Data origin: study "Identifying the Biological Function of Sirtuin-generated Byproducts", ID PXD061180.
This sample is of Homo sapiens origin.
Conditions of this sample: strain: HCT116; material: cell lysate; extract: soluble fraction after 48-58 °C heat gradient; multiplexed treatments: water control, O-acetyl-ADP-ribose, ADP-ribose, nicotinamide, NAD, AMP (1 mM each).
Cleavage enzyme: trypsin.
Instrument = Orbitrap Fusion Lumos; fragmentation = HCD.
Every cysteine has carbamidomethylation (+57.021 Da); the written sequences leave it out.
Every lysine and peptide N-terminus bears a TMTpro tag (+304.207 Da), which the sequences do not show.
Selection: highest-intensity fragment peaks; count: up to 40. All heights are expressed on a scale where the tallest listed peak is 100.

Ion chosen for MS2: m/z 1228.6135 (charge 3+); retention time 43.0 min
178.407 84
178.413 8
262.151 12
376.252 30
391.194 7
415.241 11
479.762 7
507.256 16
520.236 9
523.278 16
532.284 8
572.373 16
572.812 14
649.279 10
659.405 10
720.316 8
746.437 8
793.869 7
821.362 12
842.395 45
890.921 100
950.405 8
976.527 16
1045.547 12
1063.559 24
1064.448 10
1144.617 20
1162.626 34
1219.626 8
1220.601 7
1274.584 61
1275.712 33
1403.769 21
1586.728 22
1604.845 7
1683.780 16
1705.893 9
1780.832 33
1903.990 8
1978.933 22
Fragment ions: y2 +SR at 262.15, y3 +E at 391.19, y4 +E at 520.24, y5 +E at 649.28, y6 +A at 720.32, y7 +T at 821.36, y8 +E at 950.41, y9 +N at 1064.45, y11 +PL at 1274.58, y14 +PSQ at 1586.73, y14++ at 793.87, y15 +P at 1683.78, y15++ at 842.40, y16 +P at 1780.83, y16++ at 890.92, y18 +PT at 1978.93, b1 +A at 376.25, b3 +PV at 572.37, b4 +S at 659.41, b5 +S at 746.44, b7 +TE at 976.53, b8 +S at 1063.56, b9 +V at 1162.63, b10 +I at 1275.71, b11 +Q at 1403.77, b13 +SN at 1604.85, b14 +T at 1705.89, b16 +PT at 1903.99, b8-H2O at 1045.55, b9-H2O at 1144.62, internal PPPSQ at 507.26
Plausible peptides:
* APVSSTESVIQSNTPTPPPSQPLNETAEEESR | almost certain
Elemental formula: C149[13C]7H252N40[15N]2O60 | Precursor error: +1.4 ppm | Explained intensity: 80% | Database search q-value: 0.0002 | Taxon: Homo sapiens | Observed mass: 3682.819 Da